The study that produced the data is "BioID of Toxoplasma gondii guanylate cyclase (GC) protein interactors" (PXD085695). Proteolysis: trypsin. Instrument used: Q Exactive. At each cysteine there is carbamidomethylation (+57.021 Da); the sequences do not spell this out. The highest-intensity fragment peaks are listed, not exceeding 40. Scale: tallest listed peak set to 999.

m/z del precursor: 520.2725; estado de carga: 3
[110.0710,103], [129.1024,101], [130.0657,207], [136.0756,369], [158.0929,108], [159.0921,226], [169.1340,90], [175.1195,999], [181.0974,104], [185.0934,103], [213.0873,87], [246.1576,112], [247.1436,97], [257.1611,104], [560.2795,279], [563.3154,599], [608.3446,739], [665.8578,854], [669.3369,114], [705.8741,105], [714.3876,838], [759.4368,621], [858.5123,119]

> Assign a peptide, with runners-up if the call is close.
1) MPDSNRVPVSSTLR [very strong, 99%]

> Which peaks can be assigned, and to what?
m/z 158.0929: y1-17
m/z 175.1195: y1
m/z 185.0934: int(PD-28)
m/z 213.0873: int(PD)
m/z 563.3154: y5
m/z 608.3446: y11^2+
m/z 665.8578: y12^2+
m/z 669.3369: int(PDSNRV)
m/z 705.8741: y13-17^2+
m/z 714.3876: y13^2+
m/z 759.4368: y7
m/z 858.5123: y8

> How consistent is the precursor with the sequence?
The error is +1.5 ppm, given a calculated m/z of 520.2717.

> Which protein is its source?
Zinc knuckle domain-containing protein (BN1205_104640, V4Z8W6), residues 10 to 23.

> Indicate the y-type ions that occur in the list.
y1, y5, y7, y8, y11, y12 and y13.